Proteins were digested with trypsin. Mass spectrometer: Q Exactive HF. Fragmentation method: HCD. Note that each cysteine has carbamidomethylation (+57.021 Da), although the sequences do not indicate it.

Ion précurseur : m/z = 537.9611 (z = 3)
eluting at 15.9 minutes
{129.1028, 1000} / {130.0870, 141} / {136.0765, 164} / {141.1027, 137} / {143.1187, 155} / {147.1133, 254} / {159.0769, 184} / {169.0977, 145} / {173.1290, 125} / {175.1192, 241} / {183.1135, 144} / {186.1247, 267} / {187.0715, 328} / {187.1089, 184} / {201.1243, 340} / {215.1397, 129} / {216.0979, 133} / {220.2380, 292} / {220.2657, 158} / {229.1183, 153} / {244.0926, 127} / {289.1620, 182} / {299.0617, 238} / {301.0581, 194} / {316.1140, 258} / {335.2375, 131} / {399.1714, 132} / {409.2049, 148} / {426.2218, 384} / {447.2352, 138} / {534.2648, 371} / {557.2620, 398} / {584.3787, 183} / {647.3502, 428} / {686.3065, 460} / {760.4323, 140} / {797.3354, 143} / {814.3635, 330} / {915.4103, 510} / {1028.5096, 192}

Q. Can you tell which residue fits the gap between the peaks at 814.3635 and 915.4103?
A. The peaks are 101.0468 apart, matching threonine (T) with residue mass 101.0477.

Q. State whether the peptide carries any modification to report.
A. No reportable modification.

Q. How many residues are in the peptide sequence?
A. 13 residues long.

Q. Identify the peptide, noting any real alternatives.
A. KKVDILTQEMHNR
Est. probability: 99%
Could also be: none

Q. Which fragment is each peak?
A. 175.1192 y(1), 289.1620 y(2), 426.2218 y(3), 557.2620 y(4), 686.3065 y(5), 814.3635 y(6), 915.4103 y(7), 129.1028 b(2)²⁺, 584.3787 b(5), 797.3354 y(6)-NH3, 399.1714 y(6)-NH3²⁺, 201.1243 int. DI-CO, 215.1397 int. LT, 229.1183 int. DI